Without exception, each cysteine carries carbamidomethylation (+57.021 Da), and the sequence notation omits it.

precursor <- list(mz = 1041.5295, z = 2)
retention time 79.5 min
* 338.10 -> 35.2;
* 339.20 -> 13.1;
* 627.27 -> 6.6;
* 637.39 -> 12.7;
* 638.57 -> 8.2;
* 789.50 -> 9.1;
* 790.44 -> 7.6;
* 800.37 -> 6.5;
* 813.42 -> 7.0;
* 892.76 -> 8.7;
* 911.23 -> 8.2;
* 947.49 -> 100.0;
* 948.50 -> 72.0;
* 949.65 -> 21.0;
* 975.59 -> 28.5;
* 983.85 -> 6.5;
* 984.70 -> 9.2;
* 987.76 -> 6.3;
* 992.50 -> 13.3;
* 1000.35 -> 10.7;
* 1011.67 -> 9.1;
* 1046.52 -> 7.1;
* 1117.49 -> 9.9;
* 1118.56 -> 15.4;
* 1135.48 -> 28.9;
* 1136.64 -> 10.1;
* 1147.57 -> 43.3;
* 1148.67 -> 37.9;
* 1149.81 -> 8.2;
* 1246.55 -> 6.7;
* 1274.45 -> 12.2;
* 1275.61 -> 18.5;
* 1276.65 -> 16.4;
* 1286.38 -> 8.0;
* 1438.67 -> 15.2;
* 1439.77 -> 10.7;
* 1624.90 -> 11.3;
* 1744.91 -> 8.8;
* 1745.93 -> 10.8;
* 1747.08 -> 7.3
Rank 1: DQLTGEYKTVPNVAIDYR
Estimated confidence: high, 99%
Not ruled out: nothing close
PTMs: none; Chemical formula: C92H144N24O31; Intensity explained: 71%; Bond coverage: 9 of 17; Protein match: Aconitate hydratase, mitochondrial (SPAC24C9.06c, O13966); Position in protein: 640-657; Taxon: Schizosaccharomyces pombe; Residues whose order the peaks leave open: Q2-T4, G5-E6, P11-V13, A14-D16, Y17-R18
Peaks accounted for: 338.10 y(2); 637.39 y(5); 947.49 y(8); 1046.52 y(9); 1147.57 y(10); 1275.61 y(11); 1438.67 y(12); 1624.90 y(14); 813.42 y(14)++; 983.85 y(17)++; 1135.48 b(10); 1744.91 b(16); 627.27 b(6)-NH3; 1117.49 b(10)-H2O; 1118.56 b(10)-NH3; 948.50 y(8) M+1; 1136.64 b(10) M+1; 1148.67 y(10) M+1; 1276.65 y(11) M+1; 1439.77 y(12) M+1; 1745.93 b(16) M+1

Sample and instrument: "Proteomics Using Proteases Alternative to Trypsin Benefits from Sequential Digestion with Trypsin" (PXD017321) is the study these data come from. The biological source of the sample is Schizosaccharomyces pombe OY26. Recorded for this sample: strain: oy26; material: whole cell lysate; extract: in-gel digest with AspN. Protein digestion was performed with Asp-N. Instrument: LTQ Orbitrap Elite (fragmentation by CID). Fragments were measured at unit resolution, so match them within 0.5 m/z.